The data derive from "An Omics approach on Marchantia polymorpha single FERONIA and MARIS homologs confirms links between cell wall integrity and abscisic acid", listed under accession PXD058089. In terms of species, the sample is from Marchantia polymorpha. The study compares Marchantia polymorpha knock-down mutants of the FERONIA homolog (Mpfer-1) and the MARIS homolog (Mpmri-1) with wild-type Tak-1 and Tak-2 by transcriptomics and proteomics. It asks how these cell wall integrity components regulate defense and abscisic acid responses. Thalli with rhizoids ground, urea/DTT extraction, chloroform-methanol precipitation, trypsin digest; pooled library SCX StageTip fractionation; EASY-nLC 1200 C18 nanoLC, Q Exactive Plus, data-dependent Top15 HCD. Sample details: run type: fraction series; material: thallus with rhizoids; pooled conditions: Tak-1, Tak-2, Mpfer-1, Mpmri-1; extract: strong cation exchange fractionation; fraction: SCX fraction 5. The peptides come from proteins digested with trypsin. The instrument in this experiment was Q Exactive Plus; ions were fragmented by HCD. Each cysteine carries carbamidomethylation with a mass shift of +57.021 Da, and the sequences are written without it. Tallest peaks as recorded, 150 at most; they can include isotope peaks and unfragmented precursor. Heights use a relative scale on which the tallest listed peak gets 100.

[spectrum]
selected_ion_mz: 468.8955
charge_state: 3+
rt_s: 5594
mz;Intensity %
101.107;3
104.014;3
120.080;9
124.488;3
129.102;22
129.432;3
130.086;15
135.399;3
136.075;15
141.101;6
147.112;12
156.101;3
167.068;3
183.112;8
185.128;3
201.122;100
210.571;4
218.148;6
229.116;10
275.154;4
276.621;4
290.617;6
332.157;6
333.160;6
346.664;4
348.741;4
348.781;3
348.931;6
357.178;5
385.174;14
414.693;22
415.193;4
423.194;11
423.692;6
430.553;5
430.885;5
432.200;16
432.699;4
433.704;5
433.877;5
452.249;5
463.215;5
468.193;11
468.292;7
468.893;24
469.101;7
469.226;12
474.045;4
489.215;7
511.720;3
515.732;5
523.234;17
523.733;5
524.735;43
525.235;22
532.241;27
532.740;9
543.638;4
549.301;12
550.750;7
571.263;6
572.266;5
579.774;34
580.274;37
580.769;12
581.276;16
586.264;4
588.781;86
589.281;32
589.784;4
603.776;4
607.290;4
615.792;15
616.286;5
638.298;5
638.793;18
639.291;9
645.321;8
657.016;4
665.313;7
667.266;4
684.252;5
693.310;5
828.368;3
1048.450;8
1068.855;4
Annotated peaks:
ion	m/z
y1 +K	147.11
y2 +A	218.15
y3++ +F	183.11
y4 +S	452.25
y5 +P	549.30
y5++	275.15
y9++	532.24
y10++ +L	588.78
y11++ +L	645.32
y11+++	430.55
b2 +DL	229.12
b6	693.31
y1-H2O	129.10
y1-NH3	130.09
y9-H2O++	523.23
y10-H2O++	579.77
y10-NH3++	580.27
a2	201.12
a6	665.31
precursor-NH3+++	463.22
precursor+++	468.89
LA internal	185.13
PSF internal	332.16
imm. K	101.11
imm. F	120.08
imm. Y	136.08
y11+++ iso1	430.89
precursor+++ iso1	469.23
y9-H2O++ iso1	523.73
y9++ iso1	532.74
y10++ iso1	589.28
y10++ iso2	589.78
Shortlist:
* DLLAELYPSFAK with a calcium ion in place of two protons (+37.947 Da); the site is not settled [90%]
Source protein: Photosystem I P700 chlorophyll a apoprotein A1 (psaA, P06406); Neutral mass: 1403.665 Da